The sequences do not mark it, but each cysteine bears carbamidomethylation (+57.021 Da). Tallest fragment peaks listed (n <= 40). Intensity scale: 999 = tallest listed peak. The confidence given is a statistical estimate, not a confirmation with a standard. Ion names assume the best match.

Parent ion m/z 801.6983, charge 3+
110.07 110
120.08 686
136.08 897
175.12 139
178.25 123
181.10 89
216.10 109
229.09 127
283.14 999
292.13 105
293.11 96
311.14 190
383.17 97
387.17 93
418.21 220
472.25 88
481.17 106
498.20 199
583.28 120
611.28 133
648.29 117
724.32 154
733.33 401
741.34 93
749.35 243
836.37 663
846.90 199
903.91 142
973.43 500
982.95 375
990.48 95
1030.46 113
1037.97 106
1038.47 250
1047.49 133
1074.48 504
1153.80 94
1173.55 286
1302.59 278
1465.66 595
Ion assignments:
mz,ion
110.07,imm(H)
120.08,imm(F)
136.08,imm(Y)
175.12,y1
181.10,y3^2
216.10,internal TN
229.09,internal NN
283.14,a2
292.13,internal YQ
293.11,internal YE
311.14,b2
387.17,internal GTNN
418.21,y4
648.29,y6
724.32,y13-18^2
733.33,y13^2
749.35,y7
836.37,y8
846.90,y15^2
903.91,y16^2
973.43,y9
982.95,y18^2
1037.97,y19-18^2
1038.47,y19-17^2
1074.48,y10
1173.55,y11
1302.59,y12
1465.66,y13
Peptide: FYQGTNNIYEVTHSTTEGGER 99%
Molecular formula: C103H151N29O38
Calculated monoisotopic mass: 2402.0775 Da
Mass error: -1.8 ppm
Explained intensity: 86%
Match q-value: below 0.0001
Neutral mass: 2402.073 Da
Order not fixed by the main ion series: F1-Y2, G4-T5, N7-I8, T16-E17, G19-E20

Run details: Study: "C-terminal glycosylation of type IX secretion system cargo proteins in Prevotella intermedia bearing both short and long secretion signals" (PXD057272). The material is from Prevotella intermedia ATCC 25611 = DSM 20706. Recorded for this sample: strain: ATCC 25611; medium: brain-heart infusion and tryptic soy broth with hemin, vitamin K and cysteine; time: 24 h growth. The peptides result from digestion with trypsin. The measurements were made on Orbitrap Fusion Lumos.